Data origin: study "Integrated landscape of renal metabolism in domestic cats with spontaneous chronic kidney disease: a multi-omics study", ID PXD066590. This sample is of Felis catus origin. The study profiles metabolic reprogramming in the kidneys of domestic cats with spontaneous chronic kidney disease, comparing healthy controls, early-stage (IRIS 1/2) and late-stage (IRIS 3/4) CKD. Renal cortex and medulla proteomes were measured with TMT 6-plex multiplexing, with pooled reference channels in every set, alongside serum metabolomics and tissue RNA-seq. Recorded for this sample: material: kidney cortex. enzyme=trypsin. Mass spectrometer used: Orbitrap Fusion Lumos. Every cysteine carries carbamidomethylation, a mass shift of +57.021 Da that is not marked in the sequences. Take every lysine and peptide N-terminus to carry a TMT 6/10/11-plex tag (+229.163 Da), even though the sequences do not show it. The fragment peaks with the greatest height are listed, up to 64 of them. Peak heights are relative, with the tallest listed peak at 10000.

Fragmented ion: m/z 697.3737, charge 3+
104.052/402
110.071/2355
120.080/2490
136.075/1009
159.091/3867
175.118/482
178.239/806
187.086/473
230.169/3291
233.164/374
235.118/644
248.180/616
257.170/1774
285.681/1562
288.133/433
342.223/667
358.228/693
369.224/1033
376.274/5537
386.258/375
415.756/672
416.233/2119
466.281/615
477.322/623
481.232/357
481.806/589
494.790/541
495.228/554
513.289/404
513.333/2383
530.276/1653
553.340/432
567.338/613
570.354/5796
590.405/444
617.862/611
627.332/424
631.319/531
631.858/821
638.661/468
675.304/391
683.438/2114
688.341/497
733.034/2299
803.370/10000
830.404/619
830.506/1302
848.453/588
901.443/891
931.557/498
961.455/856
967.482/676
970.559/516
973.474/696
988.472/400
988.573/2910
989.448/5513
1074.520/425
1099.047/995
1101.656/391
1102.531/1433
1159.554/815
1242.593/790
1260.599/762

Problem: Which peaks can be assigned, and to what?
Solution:
376.274 y1 +K
513.333 y2 +H
257.170 y2²⁺
570.354 y3 +G
285.681 y3²⁺
683.438 y4 +L
342.223 y4²⁺
830.506 y5 +F
415.756 y5²⁺
931.557 y6 +T
466.281 y6²⁺
988.573 y7 +G
494.790 y7²⁺
1101.656 y8 +I
358.228 b1 +Q
530.276 b3 +GD
631.319 b4 +T
688.341 b5 +G
803.370 b6 +D
989.448 b7 +W
1102.531 b8 +I
1159.554 b9 +G
1260.599 b10 +T
970.559 y7-H2O
1242.593 b10-H2O
961.455 a7
110.071 imm. H
120.080 imm. F
159.091 imm. W
230.169 intact tag

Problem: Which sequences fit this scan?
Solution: QGDTGDWIGTFLGHK (near certain, 99%)

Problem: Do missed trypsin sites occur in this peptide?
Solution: Zero.

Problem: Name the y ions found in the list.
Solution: y1, y2, y3, y4, y5, y6, y7 and y8.